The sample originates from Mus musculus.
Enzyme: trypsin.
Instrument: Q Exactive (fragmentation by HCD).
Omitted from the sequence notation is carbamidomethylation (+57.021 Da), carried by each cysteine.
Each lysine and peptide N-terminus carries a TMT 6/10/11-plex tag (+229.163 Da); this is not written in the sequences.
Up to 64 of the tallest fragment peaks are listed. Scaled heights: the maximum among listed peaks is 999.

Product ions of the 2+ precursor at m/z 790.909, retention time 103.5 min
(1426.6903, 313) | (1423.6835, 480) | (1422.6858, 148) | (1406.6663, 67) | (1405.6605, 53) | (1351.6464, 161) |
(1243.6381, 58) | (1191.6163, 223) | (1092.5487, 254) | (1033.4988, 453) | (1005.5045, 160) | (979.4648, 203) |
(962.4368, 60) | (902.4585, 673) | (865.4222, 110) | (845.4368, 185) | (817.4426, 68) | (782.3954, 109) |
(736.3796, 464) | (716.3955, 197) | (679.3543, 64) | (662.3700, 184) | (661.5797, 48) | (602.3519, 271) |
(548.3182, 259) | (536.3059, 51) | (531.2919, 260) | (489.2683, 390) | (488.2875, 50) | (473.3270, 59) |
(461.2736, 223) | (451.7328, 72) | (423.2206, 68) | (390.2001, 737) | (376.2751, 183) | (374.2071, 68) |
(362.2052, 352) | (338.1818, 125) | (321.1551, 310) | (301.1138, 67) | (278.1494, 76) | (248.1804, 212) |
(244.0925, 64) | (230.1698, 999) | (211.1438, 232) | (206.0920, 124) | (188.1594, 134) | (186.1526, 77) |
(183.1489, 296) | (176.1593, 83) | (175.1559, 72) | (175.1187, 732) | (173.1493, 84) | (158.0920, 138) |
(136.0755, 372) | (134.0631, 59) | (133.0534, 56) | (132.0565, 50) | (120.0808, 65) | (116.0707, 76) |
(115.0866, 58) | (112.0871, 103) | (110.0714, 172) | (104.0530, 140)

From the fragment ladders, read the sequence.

The uncharged mass of the precursor at m/z 790.909 (2+) is 1579.803 Da.

Series: y; read from: C-terminus; start: water plus a proton (19.018):
y1 175.1187: +156.1009 = R
y2 338.1818: +163.0631 = Y
y4 548.3182: +210.1364 = a gap, perhaps L/I + P
y5 679.3543: +131.0361 = M
y6 736.3796: +57.0253 = G
y7 865.4222: +129.0426 = E
y8 979.4648: +114.0426 = N
y9 1092.5487: +113.0839 = L/I
y10 1191.6163: +99.0676 = V
Step from the final y ion to the whole peptide (MH+): 389.19 = C(+57.02) with the terminal +229.16

The b series is read from the N-terminus and starts from a proton (1.007):
b1 390.2001: +389.1928 = C(+57.02) with the terminal +229.16
b2 489.2683: +99.0682 = V
b3 602.3519: +113.0836 = L/I
b4 716.3955: +114.0436 = N
b5 845.4368: +129.0413 = E
b6 902.4585: +57.0217 = G
b7 1033.4988: +131.0403 = M
b9 1243.6381: +210.1393 = a gap, perhaps L/I + P
MH+ minus water minus the last b ion: 319.16 = a gap, perhaps R + Y

What the steps support is CVLNEGM<210.1393>YR; they leave the rest open. Read L as L or I.

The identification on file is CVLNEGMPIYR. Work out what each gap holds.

210.1393 = PI (calculated 210.137)
Calculated mass 1579.805 Da; observed 1579.803 Da.

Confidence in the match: secure
Peak annotations: {"104.0530": "imm(M)", "112.0871": "imm(R-NH3)", "136.0755": "imm(Y)", "158.0920": "y1-NH3", "175.1187": "y1", "183.1489": "PI-CO internal", "211.1438": "PI internal", "230.1698": "cleaved tag", "244.0925": "NE internal", "301.1138": "NEG internal", "321.1551": "y2-NH3", "338.1818": "y2", "362.2052": "a1", "374.2071": "PIY internal", "390.2001": "b1", "461.2736": "a2", "489.2683": "b2", "531.2919": "y4-NH3", "548.3182": "y4", "602.3519": "b3", "679.3543": "y5", "716.3955": "b4", "736.3796": "y6", "782.3954": "parent-NH3++", "817.4426": "a5", "845.4368": "b5", "865.4222": "y7", "902.4585": "b6", "962.4368": "y8-NH3", "979.4648": "y8", "1005.5045": "a7", "1033.4988": "b7", "1092.5487": "y9", "1191.6163": "y10", "1243.6381": "b9"}